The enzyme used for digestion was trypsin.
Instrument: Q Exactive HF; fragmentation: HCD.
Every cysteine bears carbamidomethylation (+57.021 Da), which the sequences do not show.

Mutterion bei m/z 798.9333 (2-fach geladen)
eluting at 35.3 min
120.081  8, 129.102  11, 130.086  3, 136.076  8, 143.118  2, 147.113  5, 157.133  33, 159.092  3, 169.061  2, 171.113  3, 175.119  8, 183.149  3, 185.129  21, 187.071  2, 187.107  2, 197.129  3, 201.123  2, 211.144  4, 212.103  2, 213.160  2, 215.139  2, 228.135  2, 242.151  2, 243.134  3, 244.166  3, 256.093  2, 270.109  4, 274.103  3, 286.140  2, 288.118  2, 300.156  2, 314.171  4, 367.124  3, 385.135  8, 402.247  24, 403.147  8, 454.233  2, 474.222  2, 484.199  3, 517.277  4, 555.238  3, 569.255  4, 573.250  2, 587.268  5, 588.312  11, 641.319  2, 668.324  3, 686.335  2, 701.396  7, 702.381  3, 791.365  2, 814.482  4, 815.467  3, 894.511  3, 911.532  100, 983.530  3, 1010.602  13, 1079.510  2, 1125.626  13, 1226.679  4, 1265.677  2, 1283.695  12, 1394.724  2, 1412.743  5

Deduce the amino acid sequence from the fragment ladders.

Precursor m/z 798.9333 at 2+ works out to 1595.852 Da neutral mass.

The y ions, taken from the C-terminus, build up from water plus a proton (19.018):
y1 175.119: +156.101 = R
y 402.247: +227.128 = a mass that would fit A + R, or L/I + N, or Q + V
y 517.277: +115.030 = D
y 588.312: +71.035 = A
y 701.396: +113.084 = L/I
y 814.482: +113.086 = L/I
y 911.532: +97.050 = P
y 1010.602: +99.070 = V
y 1125.626: +115.024 = D
y 1226.679: +101.053 = T
y 1283.695: +57.016 = G
y 1412.743: +129.048 = E
The last y ion falls 184.12 short of MH+, which corresponds to a mass that would fit A + L/I

b-ion ladder, read starting at the N-terminus, from a single proton (1.007):
b2 185.129: +184.122 = a mass that would fit A + L/I
b3 314.171: +129.042 = E
b 587.268: +273.097 = a mass that would fit C(+57.02) + L/I, or S + W
b 686.335: +99.067 = V

These singly charged ions give only part of the sequence: <gap 184.122>EGTDVPLLAD<gap 227.128>R. L stands for leucine or isoleucine, which have the same mass.

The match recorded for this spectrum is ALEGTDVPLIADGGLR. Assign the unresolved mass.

Gap 184.122 -> AL (184.121)
Gap 227.128 -> GGL (227.127)
Its calculated mass is 1595.852 Da, and the precursor gives 1595.852.

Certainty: 0.99
Ion assignments:
- 175.119: y1
- 402.247: y4
- 517.277: y5
- 588.312: y6
- 701.396: y7
- 814.482: y8
- 911.532: y9
- 1010.602: y10
- 1125.626: y11
- 1226.679: y12
- 1283.695: y13
- 1412.743: y14
- 185.129: b2
- 314.171: b3
- 587.268: b6
- 686.335: b7
- 894.511: y9-NH3
- 1265.677: y13-H2O
- 1394.724: y14-H2O
- 454.233: b5-H2O
- 569.255: b6-H2O
- 668.324: b7-H2O
- 157.133: a2
- 143.118: GL-CO internal
- 169.061: EG-H2O internal
- 171.113: GL internal
- 183.149: PL-CO internal
- 187.071: EG internal
- 197.129: VP internal
- 211.144: PL internal
- 215.139: LE-CO internal
- 228.135: GGL internal
- 243.134: LE internal
- 256.093: GTD-H2O internal
- 270.109: EGT-H2O internal
- 274.103: GTD internal
- 288.118: EGT internal
- 300.156: LEG internal
- 403.147: EGTD internal